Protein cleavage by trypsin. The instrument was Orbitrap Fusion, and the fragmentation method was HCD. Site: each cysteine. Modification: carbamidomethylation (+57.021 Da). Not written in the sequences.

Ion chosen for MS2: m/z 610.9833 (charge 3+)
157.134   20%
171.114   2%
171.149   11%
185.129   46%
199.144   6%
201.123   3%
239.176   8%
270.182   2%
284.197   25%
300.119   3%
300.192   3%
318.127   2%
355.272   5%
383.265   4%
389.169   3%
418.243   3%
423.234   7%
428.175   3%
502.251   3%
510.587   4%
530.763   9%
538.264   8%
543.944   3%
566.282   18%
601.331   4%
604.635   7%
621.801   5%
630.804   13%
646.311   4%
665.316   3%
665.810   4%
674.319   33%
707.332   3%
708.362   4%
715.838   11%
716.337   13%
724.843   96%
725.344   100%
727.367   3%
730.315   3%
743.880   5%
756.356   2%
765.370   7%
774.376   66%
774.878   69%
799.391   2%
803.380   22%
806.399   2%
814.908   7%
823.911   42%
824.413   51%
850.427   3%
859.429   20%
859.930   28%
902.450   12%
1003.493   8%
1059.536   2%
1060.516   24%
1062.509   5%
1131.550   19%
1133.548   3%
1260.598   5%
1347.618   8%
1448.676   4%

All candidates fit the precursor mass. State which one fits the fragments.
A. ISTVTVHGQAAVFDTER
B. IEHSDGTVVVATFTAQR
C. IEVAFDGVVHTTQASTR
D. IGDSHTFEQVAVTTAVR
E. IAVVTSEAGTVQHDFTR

Chosen: E (IAVVTSEAGTVQHDFTR).

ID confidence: confident
Peaks accounted for:
- 423.234: y3
- 538.264: y4
- 803.380: y6
- 902.450: y7
- 1003.493: y8
- 502.251: y8(2+)
- 1060.516: y9
- 530.763: y9(2+)
- 1131.550: y10
- 566.282: y10(2+)
- 1260.598: y11
- 630.804: y11(2+)
- 1347.618: y12
- 674.319: y12(2+)
- 1448.676: y13
- 724.843: y13(2+)
- 774.376: y14(2+)
- 823.911: y15(2+)
- 859.429: y16(2+)
- 185.129: b2
- 284.197: b3
- 383.265: b4
- 621.801: y11-H2O(2+)
- 665.316: y12-H2O(2+)
- 665.810: y12-NH3(2+)
- 715.838: y13-H2O(2+)
- 765.370: y14-H2O(2+)
- 814.908: y15-H2O(2+)
- 850.427: y16-H2O(2+)
- 157.134: a2
- 355.272: a4
- 171.114: AV internal
- 171.149: VV-CO internal
- 199.144: VV internal
- 201.123: VT internal
- 270.182: AVV internal
- 300.119: TSE-H2O internal
- 300.192: VVT internal
- 318.127: TSE internal
- 389.169: TSEA internal
- 716.337: y13-H2O(2+)+i
- 725.344: y13(2+)+i
- 774.878: y14(2+)+i
- 824.413: y15(2+)+i
- 859.930: y16(2+)+i